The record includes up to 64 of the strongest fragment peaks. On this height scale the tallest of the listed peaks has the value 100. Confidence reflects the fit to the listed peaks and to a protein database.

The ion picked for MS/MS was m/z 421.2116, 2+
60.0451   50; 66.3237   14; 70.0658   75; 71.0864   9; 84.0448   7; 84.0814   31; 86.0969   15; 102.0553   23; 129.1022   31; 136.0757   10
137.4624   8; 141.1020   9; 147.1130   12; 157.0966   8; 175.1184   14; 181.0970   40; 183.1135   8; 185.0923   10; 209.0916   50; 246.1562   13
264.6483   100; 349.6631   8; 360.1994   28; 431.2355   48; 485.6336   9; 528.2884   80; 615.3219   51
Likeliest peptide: EPSPANAR
Certainty: 99%
PTMs: none; Share of listed intensity explained: 73%; Protein match: Superoxide dismutase [Mn], mitochondrial (SOD2, P00447); Location: 81-88; Stretches of unproven order: E1-P2
Annotated peaks:
m/z 60.0451: immonium S
m/z 70.0658: immonium P
m/z 84.0448: immonium E-H2O
m/z 102.0553: a1
m/z 157.0966: internal PS-CO
m/z 175.1184: y1
m/z 185.0923: internal PS
m/z 209.0916: b2-H2O
m/z 246.1562: y2
m/z 264.6483: y5(2+)
m/z 360.1994: y3
m/z 431.2355: y4
m/z 528.2884: y5
m/z 615.3219: y6

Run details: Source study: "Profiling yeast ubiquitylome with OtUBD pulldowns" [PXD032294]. Species: Saccharomyces cerevisiae. Sample details: material: whole cell lysate, affinity pulldown eluate; medium: YPD; time: mid-exponential phase. Protease for the digest: trypsin. Instrument = Q Exactive.